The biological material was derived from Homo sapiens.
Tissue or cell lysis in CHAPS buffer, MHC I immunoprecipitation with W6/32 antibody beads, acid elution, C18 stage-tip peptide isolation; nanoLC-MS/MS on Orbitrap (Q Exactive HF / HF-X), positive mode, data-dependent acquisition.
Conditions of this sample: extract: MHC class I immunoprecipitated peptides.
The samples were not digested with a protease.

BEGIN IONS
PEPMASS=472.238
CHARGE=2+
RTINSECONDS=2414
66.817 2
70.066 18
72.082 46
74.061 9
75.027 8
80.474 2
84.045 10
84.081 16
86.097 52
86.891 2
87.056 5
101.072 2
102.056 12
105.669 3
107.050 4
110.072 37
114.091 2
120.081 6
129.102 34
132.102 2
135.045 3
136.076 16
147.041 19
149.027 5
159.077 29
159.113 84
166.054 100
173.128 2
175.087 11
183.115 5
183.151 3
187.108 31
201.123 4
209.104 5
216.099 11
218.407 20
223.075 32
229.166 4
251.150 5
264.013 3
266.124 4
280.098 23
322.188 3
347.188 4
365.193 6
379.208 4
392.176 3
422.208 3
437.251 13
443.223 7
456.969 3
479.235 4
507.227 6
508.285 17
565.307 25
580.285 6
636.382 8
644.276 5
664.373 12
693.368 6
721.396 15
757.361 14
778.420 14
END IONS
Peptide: VSLGAHVGGM[Oxidation] (near certain)
Formula: C39H66N12O13S | Cleavages seen: 6 of 9 | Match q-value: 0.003 | Protein: Phospholipase A1 member A (PLA1A, Q53H76) | Residues: 165-174 | Organism: Homo sapiens
Ions assigned: 166.054 = y1+; 159.113 = a2+; 86.097 = immonium L/I; 72.082 = immonium V; 110.072 = immonium H; 223.075 = y2+; 187.108 = b2+; 159.077 = y2-CH4SO+; 565.307 = b6+; 280.098 = y3+; 721.396 = b8+; 778.420 = b9+; 757.361 = y8+; 102.056 = y1-CH4SO+; 664.373 = b7+; 216.099 = y3-CH4SO+; 636.382 = a7+; 580.285 = y7-CH4SO+; 693.368 = y8-CH4SO+; 365.193 = int GAHV; 644.276 = y7+; 209.104 = int AH; 379.208 = int LGAH; 201.123 = int SL; 266.124 = int GAH; 173.128 = int SL-CO